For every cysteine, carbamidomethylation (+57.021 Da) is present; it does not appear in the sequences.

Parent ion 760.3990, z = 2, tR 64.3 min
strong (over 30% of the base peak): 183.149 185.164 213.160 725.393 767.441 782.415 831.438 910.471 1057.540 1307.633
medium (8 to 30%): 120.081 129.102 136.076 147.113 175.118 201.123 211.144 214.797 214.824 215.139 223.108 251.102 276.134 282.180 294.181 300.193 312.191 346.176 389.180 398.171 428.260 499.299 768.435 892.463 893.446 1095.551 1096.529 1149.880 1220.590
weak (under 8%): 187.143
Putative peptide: VLSYFQGPEAGPVR - very high
Modified residues: none
Theoretical neutral mass: 1518.7831 Da
Explained intensity: 66%
Bonds covered: 10 of 13
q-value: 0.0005
Protein match: Retinol-binding protein 3 (Rbp3, P49194)
Protein positions: 490-503
Measured neutral mass: 1518.783 Da
Specificity: one end was not made by the enzyme
Stretches of unproven order: V1-L2, G11-V13
Peaks accounted for:
- y8, 782.415
- y10, 1057.540
- a2, 185.164
- y9, 910.471
- y12, 1307.633
- b2, 213.160
- y7, 725.393
- b3-H2O, 282.180
- F immonium, 120.081
- Y immonium, 136.076
- internal SY-CO, 223.108
- y5, 499.299
- y9-NH3, 893.446
- b3, 300.193
- y11, 1220.590
- internal SY, 251.102
- internal SYF, 398.171
- y4, 428.260
- internal LS, 201.123
- y1, 175.118
- internal FQ, 276.134
- b8, 892.463

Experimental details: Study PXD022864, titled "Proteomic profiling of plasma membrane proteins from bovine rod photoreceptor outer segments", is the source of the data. Species listed for the study: Bos taurus and Mus musculus. Conditions of this sample: material: retina serial section; section number: 4. The digesting enzyme was trypsin. Setup: Q Exactive HF, HCD.